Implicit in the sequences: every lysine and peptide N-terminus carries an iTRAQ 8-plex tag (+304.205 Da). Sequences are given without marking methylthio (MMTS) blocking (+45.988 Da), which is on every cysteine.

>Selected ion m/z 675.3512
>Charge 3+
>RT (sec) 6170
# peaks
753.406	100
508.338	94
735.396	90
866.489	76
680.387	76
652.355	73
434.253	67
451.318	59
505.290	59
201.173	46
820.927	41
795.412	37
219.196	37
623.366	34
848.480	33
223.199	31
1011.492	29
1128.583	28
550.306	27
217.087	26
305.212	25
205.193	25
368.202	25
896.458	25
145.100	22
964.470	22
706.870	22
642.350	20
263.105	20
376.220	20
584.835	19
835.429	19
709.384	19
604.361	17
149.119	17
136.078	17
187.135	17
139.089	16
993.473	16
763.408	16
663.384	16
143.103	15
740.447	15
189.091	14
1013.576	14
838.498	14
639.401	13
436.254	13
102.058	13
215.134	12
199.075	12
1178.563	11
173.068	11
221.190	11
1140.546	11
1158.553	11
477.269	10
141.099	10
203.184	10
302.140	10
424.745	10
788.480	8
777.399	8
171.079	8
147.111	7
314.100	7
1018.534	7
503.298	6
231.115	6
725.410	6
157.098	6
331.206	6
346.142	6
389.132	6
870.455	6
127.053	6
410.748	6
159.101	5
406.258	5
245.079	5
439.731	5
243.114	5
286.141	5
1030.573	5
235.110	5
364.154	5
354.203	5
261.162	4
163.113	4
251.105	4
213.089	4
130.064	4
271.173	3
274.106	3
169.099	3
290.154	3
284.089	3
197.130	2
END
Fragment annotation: cleaved tag 305.212, a1 406.258, b1 434.253, y6-H2O^2+ 439.731, y1 451.318, b2 505.290, y2 508.338, y3 623.366, b3 652.355, y4 680.387, a4 725.410, b4-H2O 735.396, b4 753.406, y5-H2O 777.399, y5 795.412, a5 838.498, b5-H2O 848.480, b5 866.489, y6 896.458, y7-H2O 993.473, y7 1011.492, b7 1128.583, y8-H2O 1140.546, y8 1158.553
Putative peptide: EAFTLFDTDGDGK
Match confidence: high
Modifications: only the fixed ones
Formula: C76[13C]14H138N20[15N]2O30
Monoisotopic mass: 2023.0360 Da
Precursor mass error: -2.1 ppm
Share of listed intensity explained: 51%
Bonds covered: 12 of 12
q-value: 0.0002
Observed mass: 2023.032 Da
Residues whose order the peaks leave open: none

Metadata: Organisms in this study: Lupinus albus and Lupinus mutabilis. The study asks how sugar starvation and asparagine feeding change the proteome of lupin embryonic axes, with a focus on lipid breakdown, peroxisomes and autophagy. Embryonic axes of white lupin and Andean lupin were isolated from imbibed seeds and cultured for 96 h in the dark on Heller medium with or without 60 mM sucrose, each with or without 35 mM asparagine. Proteins were compared by multiplexed iTRAQ labelling in three independent experiments. Sample details: material: embryonic axes; time: 96 h in vitro culture; medium: Heller medium. Enzyme: trypsin. The mass spectrometer was Q Exactive.